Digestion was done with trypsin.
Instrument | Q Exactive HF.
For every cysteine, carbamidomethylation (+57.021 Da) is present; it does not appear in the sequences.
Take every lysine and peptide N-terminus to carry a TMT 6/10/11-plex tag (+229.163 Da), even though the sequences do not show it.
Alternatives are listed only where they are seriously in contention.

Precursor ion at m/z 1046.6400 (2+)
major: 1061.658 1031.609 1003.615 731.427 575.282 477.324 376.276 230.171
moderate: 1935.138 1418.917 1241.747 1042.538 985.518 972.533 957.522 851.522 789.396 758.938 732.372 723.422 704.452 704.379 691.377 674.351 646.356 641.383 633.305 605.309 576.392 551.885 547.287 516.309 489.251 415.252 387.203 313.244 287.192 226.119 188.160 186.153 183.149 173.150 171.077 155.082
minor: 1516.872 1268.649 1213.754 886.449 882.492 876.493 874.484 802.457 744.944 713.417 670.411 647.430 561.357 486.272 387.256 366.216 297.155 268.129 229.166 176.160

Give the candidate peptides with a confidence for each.
GQCVKPLFGAVTK 99%

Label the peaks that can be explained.
230.171 -> tag ion, 1031.609 -> b5, 1061.658 -> y8, 477.324 -> y2, 575.282 -> b3, 376.276 -> y1, 1003.615 -> a5, 674.351 -> b4, 646.356 -> a4, 704.452 -> y5, 547.287 -> a3, 287.192 -> b1, 851.522 -> y6, 576.392 -> y3, 415.252 -> b2, 723.422 -> b9(2+), 758.938 -> b10(2+), 1418.917 -> y9, 1241.747 -> b7, 1213.754 -> a7, 647.430 -> y4, 1516.872 -> b10, 486.272 -> int. PLFGA, 387.256 -> a2

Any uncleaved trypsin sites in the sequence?
Zero.

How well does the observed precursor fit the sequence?
Calculated m/z: 1046.6314; error: +8.2 ppm.

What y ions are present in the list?
y1, y2, y3, y4, y5, y6, y8 and y9.